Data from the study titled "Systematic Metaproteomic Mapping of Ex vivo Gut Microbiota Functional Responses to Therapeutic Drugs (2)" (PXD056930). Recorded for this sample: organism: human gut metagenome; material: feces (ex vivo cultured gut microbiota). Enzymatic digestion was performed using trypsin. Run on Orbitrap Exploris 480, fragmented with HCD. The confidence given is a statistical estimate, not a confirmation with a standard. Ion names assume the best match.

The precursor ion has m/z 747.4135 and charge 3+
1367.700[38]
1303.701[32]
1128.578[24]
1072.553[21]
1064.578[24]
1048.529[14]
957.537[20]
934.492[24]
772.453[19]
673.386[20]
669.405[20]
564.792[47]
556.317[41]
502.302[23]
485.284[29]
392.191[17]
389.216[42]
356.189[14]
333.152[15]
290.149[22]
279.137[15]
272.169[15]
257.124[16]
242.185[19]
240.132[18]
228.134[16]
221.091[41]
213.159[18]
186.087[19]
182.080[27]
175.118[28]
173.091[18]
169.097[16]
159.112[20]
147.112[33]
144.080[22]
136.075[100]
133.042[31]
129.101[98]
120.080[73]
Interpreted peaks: immonium Y 136.075 | y1 175.118 | int GAG 186.087 | b2 221.091 | int GAV 228.134 | int PAA 240.132 | int GAGA 257.124 | y5 485.284 | y6 556.317 | y12 2+ 564.792 | y7 669.405 | y12-CH4SO 1064.578 | y12 1128.578 | y15-CH4SO 1303.701 | y15 1367.700
Proposed peptide: YGAGAVLLKPAAPGTGM[Oxidation]IAGGPVR, good
Modified residues: oxidation on M17 | Formula: C100H166N28O28S | Calculated monoisotopic mass: 2239.2147 Da | Bonds covered: 7 of 23 | Observed mass: 2239.219 Da | Order not shown by the fragments: Y1-G2, A3-K9, P10-A12, P13-M17, G20-V23